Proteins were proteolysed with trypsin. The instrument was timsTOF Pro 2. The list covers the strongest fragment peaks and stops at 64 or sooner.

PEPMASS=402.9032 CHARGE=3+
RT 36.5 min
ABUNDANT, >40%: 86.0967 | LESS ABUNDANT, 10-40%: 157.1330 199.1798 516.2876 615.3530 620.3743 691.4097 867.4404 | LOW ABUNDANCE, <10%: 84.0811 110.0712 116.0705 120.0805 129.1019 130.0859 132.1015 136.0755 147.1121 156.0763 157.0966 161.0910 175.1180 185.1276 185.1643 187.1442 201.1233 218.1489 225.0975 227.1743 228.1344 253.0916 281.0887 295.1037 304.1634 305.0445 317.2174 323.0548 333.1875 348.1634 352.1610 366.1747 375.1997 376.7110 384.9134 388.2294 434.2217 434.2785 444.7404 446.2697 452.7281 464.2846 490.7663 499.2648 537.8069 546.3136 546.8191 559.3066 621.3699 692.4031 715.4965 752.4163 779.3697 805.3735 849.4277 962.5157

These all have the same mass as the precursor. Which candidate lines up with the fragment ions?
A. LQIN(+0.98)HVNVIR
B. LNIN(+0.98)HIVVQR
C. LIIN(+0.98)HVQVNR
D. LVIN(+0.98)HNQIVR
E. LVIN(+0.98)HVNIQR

Pick C, LIIN(+0.98)HVQVNR. b and y ions matched in the spectrum: 2 for A, 2 for B, 11 for C, 1 for D and 1 for E.

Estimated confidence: firm
Ions assigned: immonium L/I = 86.10, immonium H = 110.07, y1+ = 175.12, a2+ = 199.18, internal N(+0.98)H-CO = 225.10, b2+ = 227.17, internal VQ = 228.13, internal N(+0.98)H = 253.09, internal N(+0.98)HV = 352.16, internal IN(+0.98)H = 366.17, y6++ = 376.71, y3+ = 388.23, y7++ = 434.22, y8++ = 490.77, y4-NH3+ = 499.26, y4+ = 516.29, y5+ = 615.35, b6+ = 691.41, y6+ = 752.42, y7+ = 867.44